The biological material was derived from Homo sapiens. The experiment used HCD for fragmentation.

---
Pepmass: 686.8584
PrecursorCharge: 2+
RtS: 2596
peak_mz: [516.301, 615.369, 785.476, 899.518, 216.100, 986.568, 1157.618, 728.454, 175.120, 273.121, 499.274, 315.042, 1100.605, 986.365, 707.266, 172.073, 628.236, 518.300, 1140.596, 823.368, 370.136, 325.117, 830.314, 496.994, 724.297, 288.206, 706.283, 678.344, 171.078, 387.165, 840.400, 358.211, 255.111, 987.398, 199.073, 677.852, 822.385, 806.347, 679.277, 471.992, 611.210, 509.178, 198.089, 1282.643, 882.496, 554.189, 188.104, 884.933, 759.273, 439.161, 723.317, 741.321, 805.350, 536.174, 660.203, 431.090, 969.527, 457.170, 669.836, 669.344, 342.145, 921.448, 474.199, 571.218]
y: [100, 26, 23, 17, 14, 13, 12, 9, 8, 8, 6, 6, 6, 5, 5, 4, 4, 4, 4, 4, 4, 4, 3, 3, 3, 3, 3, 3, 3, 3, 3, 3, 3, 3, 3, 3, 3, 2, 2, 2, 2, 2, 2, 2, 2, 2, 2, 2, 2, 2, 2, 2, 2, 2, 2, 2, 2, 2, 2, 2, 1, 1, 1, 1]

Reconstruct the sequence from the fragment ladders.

At charge 2+, a precursor m/z of 686.8584 gives a neutral mass of 1371.702 Da.

y ions read from the C-terminal end; the starting point is water plus a proton (19.018):
y1 175.120: +156.102 = R
y2 288.206: +113.086 = L/I
y4 516.301: +228.095 = a gap, perhaps D + L/I, or E + V, or M + P, or N + N
y5 615.369: +99.068 = V
y6 728.454: +113.085 = L/I
y7 785.476: +57.022 = G
y8 899.518: +114.042 = N
y10 1100.605: +201.087 = a gap, perhaps N + S
y11 1157.618: +57.013 = G
Difference between MH+ and the last y ion: 215.09 = a gap, perhaps N + T, or Q + S

b ladder from the N-terminus, baseline proton = 1.007:
b2 216.100: +215.093 = a gap, perhaps N + T, or Q + S
b3 273.121: +57.021 = G
b4 387.165: +114.044 = N
b5 474.199: +87.034 = S

These steps get as far as <215.093>GNSNGLV<228.095>LR, leaving the gaps open. Mass does not tell L from I, so L stands for either.

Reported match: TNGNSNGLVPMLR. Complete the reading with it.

215.093 = TN (calculated 215.091)
228.095 = PM (calculated 228.093)
Total: 1371.693 Da calculated, 1371.702 Da from the precursor.

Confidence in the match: 0.98
Interpreted peaks: 172.073 internal NG, 175.120 y1, 188.104 a2, 198.089 b2-18, 199.073 b2-17, 216.100 b2, 255.111 b3-18, 273.121 b3, 288.206 y2, 370.136 b4-17, 387.165 b4, 457.170 b5-17, 474.199 b5, 499.274 y4-17, 516.301 y4, 571.218 b6-17, 615.369 y5, 628.236 b7-17, 677.852 precursor-18(2+), 678.344 precursor-17(2+), 728.454 y6, 741.321 b8-17, 785.476 y7, 840.400 b9-17, 882.496 y8-17, 899.518 y8, 969.527 y9-17, 1100.605 y10, 1140.596 y11-17, 1157.618 y11